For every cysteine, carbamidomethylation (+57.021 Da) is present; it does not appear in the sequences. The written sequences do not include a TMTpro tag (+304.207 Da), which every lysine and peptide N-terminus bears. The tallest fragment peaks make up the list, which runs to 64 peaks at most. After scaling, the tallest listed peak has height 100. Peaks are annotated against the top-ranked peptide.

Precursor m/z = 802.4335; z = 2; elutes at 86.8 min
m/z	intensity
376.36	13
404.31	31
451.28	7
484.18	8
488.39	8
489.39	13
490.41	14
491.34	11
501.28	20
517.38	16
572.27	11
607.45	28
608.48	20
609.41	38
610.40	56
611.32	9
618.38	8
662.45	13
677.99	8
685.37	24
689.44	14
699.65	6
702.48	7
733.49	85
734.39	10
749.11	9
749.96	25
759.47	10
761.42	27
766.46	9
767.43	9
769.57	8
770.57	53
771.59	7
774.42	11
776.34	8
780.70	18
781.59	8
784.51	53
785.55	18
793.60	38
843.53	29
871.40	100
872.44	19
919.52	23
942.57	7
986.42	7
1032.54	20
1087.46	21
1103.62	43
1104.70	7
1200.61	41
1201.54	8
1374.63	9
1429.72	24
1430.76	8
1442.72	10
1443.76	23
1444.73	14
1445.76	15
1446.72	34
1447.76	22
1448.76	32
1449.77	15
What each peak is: 501.28 y4, 572.27 y5 +A, 685.37 y6 +L, 871.40 y8 +GE, 986.42 y9 +D, 1087.46 y10 +T, 1200.61 y11 +L, 404.31 b1 +V, 517.38 b2 +L, 618.38 b3 +T, 733.49 b4 +D, 919.52 b6 +GE, 1032.54 b7 +L, 1103.62 b8 +A, 1429.72 b11 +PND, 484.18 y4-NH3, 376.36 a1, 489.39 a2, 793.60 p-H2O^2, 734.39 b4 13C, 872.44 y8 13C, 1104.70 b8 13C, 1201.54 y11 13C, 1430.76 b11 13C
Ranking:
#1 VLTDGELAPNDR (99%)
Mods: only the fixed ones
Molecular formula: C62[13C]7H115N17[15N]2O24
Precursor mass error: -0.8 ppm
Intensity explained: 45%
Species: Homo sapiens
Observed mass: 1602.852 Da

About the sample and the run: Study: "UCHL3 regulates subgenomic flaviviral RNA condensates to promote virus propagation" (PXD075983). Taxonomy: Homo sapiens. Experimental condition: strain: HEK293; material: streptavidin pulldown of cell lysate; extract: biotinylated proteins (BASU proximity labelling, streptavidin enrichment); mixed conditions: ZIKV sfRNA-BoxB or control RNA motif, Zika virus or mock infection. Protein cleavage by trypsin. Spectra were acquired by CID fragmentation; the instrument was Q Exactive HF. Fragment tolerance: 0.5 m/z.